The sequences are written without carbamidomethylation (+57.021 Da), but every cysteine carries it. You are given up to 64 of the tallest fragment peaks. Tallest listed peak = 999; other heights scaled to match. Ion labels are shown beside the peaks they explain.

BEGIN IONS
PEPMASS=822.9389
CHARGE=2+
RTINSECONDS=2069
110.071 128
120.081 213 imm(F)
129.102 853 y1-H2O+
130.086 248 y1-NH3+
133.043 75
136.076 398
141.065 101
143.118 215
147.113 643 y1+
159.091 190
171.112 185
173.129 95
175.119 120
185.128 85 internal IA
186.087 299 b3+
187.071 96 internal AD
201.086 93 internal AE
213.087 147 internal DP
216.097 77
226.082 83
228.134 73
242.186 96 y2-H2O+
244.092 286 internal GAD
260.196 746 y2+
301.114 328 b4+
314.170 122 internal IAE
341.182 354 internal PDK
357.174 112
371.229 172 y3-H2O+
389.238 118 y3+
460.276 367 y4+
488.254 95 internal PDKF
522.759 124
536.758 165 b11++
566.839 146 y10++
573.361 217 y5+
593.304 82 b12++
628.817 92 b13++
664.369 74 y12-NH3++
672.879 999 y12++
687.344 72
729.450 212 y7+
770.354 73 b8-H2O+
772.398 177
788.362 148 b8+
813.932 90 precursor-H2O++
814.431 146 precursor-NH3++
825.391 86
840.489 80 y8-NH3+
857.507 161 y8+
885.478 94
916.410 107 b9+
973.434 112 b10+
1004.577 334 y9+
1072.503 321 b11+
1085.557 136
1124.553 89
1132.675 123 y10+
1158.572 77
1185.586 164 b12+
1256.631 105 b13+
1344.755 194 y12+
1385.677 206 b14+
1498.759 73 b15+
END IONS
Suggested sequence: GGADPDKFQGVIAELK [0.90]
Modified residues: none | Elemental formula: C73H117N19O24 | Bond coverage: 12 of 15 | Protein match: Collagen alpha-1(XVIII) chain (COL18A1, P39060) | Residues the ladder does not order: G1-A3, P5-D6

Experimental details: The sample material stems from Homo sapiens. Conditions of this sample: material: urine; clinical group: healthy; extract: protein fraction (ultrafiltration retentate, digested); fraction: fraction 6; method: LC-MS/MS, Q Exactive. Fragmentation used: HCD.